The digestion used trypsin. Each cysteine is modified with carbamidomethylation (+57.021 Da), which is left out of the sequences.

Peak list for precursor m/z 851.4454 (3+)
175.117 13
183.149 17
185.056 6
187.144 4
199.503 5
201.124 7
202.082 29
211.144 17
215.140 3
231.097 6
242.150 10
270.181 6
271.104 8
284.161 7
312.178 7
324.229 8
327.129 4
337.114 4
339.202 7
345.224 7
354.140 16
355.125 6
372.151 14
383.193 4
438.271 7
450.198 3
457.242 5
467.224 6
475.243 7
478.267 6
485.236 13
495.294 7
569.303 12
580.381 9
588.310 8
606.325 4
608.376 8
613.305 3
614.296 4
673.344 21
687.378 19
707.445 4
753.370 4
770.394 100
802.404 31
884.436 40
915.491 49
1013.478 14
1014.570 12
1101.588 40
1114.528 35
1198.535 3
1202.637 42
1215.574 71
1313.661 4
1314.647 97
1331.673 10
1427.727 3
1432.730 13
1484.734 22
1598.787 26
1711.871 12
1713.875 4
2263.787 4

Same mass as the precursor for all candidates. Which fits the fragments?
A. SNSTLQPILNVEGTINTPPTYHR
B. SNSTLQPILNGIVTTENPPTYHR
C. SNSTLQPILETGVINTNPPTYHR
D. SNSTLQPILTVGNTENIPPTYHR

B fits best.

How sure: secure, 99%
Fragment ions: y1 = 175.117 | internal PI-CO = 183.149 | b2-NH3 = 185.056 | internal TL-CO = 187.144 | internal VT = 201.124 | b2 = 202.082 | internal PI = 211.144 | internal TL = 215.140 | internal TE = 231.097 | internal LQ = 242.150 | internal GIV = 270.181 | b3-H2O = 271.104 | y2 = 312.178 | internal PIL = 324.229 | internal LQP = 339.202 | b4-H2O = 372.151 | internal PILN = 438.271 | y3 = 475.243 | b5-H2O = 485.236 | internal PILNG = 495.294 | internal PILNGI = 608.376 | y5 = 673.344 | y6-NH3 = 753.370 | y6 = 770.394 | y7 = 884.436 | y8 = 1013.478 | y9 = 1114.528 | y10 = 1215.574 | y11 = 1314.647 | y12 = 1427.727 | y14 = 1598.787 | y15 = 1711.871